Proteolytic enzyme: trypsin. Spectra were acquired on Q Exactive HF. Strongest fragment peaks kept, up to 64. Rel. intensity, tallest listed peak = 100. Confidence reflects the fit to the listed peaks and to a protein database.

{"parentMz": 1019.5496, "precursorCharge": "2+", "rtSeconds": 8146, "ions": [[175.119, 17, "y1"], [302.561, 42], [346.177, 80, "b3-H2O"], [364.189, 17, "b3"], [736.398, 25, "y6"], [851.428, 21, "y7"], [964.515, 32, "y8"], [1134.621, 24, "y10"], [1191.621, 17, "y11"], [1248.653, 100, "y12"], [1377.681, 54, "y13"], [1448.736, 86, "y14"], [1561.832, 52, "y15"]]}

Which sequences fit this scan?
* YSLLLAEGGGIIDDVIAYR (confidence 99%)

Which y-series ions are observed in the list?
y1, y6, y7, y8, y10, y11, y12, y13, y14 and y15.